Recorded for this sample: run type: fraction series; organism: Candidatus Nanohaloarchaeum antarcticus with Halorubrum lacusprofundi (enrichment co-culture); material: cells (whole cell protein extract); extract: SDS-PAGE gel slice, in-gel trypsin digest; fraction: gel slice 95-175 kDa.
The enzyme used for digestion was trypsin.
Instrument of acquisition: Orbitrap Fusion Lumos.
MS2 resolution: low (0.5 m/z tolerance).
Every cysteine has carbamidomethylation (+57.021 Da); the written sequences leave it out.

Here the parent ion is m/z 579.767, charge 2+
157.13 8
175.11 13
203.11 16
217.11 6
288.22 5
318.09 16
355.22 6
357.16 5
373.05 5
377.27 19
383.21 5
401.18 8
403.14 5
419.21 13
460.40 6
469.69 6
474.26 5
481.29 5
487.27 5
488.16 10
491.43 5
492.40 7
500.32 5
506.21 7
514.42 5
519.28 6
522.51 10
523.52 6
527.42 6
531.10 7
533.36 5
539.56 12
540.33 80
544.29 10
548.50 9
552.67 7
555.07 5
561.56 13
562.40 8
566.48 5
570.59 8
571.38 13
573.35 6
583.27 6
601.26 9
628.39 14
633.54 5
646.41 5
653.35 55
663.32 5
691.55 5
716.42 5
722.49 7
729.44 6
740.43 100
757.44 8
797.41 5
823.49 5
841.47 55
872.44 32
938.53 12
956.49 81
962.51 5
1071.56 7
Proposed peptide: SDDTSLYTTR [very high, 99%]
Elemental formula: C47H75N13O21
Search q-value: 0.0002
Observed mass: 1157.519 Da
Residues whose order the peaks leave open: T8-R10
What each peak is:
ion	m/z
y1-H2O	157.13
y1 or a2	175.11
b2	203.11
b3	318.09
y3	377.27
b4-H2O	401.18
b4	419.21
b5-H2O	488.16
b5	506.21
y4	540.33
precursor-H2O^2	570.59
b6-H2O	601.26
y5	653.35
y6-H2O	722.49
y6	740.43
y7-H2O	823.49
y7	841.47
y8-H2O	938.53
y8	956.49
y9	1071.56